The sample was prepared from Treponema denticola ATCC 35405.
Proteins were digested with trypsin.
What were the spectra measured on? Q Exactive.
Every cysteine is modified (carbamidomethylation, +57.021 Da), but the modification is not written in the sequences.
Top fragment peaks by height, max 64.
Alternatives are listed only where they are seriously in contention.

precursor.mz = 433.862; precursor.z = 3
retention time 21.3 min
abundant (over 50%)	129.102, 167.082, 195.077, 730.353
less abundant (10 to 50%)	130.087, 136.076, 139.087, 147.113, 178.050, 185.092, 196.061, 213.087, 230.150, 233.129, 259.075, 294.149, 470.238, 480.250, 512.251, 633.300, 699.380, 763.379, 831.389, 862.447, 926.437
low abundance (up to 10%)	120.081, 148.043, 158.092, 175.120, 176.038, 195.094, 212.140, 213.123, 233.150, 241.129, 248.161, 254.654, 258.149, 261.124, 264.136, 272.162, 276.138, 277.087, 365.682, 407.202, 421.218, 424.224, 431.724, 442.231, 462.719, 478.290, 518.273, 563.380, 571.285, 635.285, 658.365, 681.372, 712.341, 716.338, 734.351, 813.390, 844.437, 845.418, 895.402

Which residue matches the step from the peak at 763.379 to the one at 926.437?
Difference 163.058, in line with tyrosine (Y) (residue mass 163.063).

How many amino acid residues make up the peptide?
The peptide has 10 residues.

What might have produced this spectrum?
1. EM(ox)PYTRPDM(ox)K, 99%

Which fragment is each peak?
129.102 = y1-18; 130.087 = y1-17; 136.076 = Imm-Y; 147.113 = y1; 213.087 = b2-64; 230.150 = y2-64; 259.075 = b2-18; 276.138 = y2-18; 277.087 = b2; 294.149 = y2; 442.231 = y4-64; 480.250 = y8-64^2+; 512.251 = y8^2+; 699.380 = y6-64; 730.353 = b6-64; 763.379 = y6; 862.447 = y7-64; 926.437 = y7

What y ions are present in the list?
y1, y2, y6, y7 and y8.

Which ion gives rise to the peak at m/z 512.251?
At m/z 512.251 the ion is y8^2+, which denotes the last 8 residues (PYTRPDMK), charge 2+.